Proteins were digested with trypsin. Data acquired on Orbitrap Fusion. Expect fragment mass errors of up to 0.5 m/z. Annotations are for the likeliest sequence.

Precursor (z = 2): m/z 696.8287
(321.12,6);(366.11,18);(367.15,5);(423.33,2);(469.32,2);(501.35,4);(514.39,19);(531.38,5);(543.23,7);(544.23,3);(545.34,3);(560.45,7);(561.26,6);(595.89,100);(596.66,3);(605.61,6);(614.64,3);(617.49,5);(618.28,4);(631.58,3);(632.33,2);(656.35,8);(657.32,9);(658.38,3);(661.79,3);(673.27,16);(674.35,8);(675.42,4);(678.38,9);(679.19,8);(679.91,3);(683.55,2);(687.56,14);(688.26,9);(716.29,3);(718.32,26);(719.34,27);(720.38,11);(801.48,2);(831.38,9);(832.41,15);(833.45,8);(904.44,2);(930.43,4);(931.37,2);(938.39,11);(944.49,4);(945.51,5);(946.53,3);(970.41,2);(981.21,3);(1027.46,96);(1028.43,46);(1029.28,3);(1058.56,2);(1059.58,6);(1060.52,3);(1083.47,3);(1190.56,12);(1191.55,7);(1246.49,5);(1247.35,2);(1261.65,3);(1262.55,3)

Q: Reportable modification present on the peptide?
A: None.

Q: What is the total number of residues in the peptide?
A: The peptide has 11 residues.

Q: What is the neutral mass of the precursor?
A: In daltons, 1391.643, from (m/z − 1.00728) × 2.

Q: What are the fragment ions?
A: y3 (423.33) | y7 (930.43) | y8 (1027.46) | y8++ (514.39) | y9 (1190.56) | y9++ (595.89) | y10 (1261.65) | b3 (366.11) | b6 (678.38) | b8 (970.41) | b9 (1083.47) | b10 (1246.49) | prec-H2O++ (687.56) | b3 iso1 (367.15) | y7 iso1 (931.37) | y8 iso1 (1028.43) | y9 iso1 (1191.55) | b10 iso1 (1247.35) | y10 iso1 (1262.55)

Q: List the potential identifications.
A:
1. MAYPSQYELYK, 99%